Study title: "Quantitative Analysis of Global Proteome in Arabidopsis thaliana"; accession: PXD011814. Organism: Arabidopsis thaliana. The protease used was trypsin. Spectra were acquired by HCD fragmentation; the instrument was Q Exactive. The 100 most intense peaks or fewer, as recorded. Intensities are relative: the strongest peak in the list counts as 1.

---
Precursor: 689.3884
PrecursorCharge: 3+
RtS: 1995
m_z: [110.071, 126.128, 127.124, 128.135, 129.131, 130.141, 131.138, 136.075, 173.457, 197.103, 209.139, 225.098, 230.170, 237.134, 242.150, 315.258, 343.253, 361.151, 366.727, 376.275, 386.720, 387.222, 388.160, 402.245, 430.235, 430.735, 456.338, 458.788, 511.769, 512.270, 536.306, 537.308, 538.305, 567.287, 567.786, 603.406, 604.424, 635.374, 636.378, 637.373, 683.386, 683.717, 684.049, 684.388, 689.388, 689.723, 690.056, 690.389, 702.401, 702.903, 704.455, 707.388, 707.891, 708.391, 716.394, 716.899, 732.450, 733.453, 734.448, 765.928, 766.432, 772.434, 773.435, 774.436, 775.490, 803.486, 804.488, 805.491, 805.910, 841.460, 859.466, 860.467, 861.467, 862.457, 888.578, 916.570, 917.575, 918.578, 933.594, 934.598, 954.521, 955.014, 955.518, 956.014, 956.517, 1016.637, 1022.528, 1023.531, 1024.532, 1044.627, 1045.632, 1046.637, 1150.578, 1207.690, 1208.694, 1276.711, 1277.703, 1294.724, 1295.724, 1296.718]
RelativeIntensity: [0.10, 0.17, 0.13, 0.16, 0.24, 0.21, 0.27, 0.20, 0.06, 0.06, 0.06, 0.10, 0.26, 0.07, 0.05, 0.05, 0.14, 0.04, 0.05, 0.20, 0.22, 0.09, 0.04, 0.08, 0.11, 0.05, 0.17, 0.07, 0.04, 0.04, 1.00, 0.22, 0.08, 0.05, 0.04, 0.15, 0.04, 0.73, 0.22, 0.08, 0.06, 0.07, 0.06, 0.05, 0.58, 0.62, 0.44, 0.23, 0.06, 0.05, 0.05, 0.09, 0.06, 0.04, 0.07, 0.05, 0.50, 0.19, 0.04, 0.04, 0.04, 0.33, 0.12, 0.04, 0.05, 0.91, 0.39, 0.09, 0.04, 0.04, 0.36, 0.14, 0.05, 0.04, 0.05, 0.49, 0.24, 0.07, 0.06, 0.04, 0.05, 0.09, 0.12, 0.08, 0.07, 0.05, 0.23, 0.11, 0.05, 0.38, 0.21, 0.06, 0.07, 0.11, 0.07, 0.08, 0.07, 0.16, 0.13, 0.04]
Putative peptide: [TMT6plex]-LLFEALQYSHVC[Carbamidomethyl]K[TMT6plex] [almost certain]
Modifications: a TMT 6/10/11-plex tag on the N-terminus, carbamidomethylation on C12 and a TMT 6/10/11-plex tag on K13
Molecular formula: C90[13C]8H154N20[15N]2O24S
Monoisotopic mass: 2065.1436 Da
Intensity explained: 92%
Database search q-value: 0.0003
Order not fixed by the main ion series: none
Interpreted peaks:
- 110.071: immonium H
- 126.128: reporter ion
- 127.124: reporter ion
- 128.135: reporter ion
- 129.131: reporter ion
- 130.141: reporter ion
- 131.138: reporter ion
- 136.075: immonium Y
- 197.103: int. SH-CO
- 209.139: int. HV-CO
- 225.098: int. SH
- 230.170: whole tag
- 237.134: int. HV
- 242.150: int. LQ
- 315.258: a1+
- 343.253: b1+
- 376.275: y1+
- 386.720: y4++
- 387.222: y4++ M+1
- 388.160: int. YSH
- 430.235: y5++
- 430.735: y5++ M+1
- 456.338: b2+
- 511.769: y6++
- 512.270: y6++ M+1
- 536.306: y2+
- 537.308: y2+ M+1
- 567.287: y7-NH3++
- 567.786: y7-NH3++ M+1
- 603.406: b3+
- 635.374: y3+
- 636.378: y3+ M+1
- 683.386: precursor-H2O+++
- 683.717: precursor-H2O+++ M+1
- 684.049: precursor-H2O+++ M+2
- 684.388: precursor-H2O+++ M+3
- 689.388: precursor+++
- 689.723: precursor+++ M+1
- 690.056: precursor+++ M+2
- 690.389: precursor+++ M+3
- 704.455: a4+
- 707.388: b10-H2O++
- 707.891: b10-H2O++ M+1
- 708.391: b10-H2O++ M+2
- 716.394: b10++
- 716.899: b10++ M+1
- 732.450: b4+
- 733.453: b4+ M+1
- 765.928: b11++
- 766.432: b11++ M+1
- 772.434: y4+
- 773.435: y4+ M+1
- 774.436: y4+ M+2
- 775.490: a5+
- 803.486: b5+
- 804.488: b5+ M+1
- 805.491: b5+ M+2
- 805.910: y11++
- 841.460: y5-H2O+
- 859.466: y5+
- 860.467: y5+ M+1
- 861.467: y5+ M+2
- 862.457: y12++
- 888.578: a6+
- 916.570: b6+
- 917.575: b6+ M+1
- 918.578: b6+ M+2
- 1016.637: a7+
- 1022.528: y6+
- 1023.531: y6+ M+1
- 1024.532: y6+ M+2
- 1044.627: b7+
- 1045.632: b7+ M+1
- 1046.637: b7+ M+2
- 1150.578: y7+
- 1207.690: b8+
- 1208.694: b8+ M+1
- 1276.711: b9-H2O+
- 1294.724: b9+
- 1295.724: b9+ M+1
- 1296.718: b9+ M+2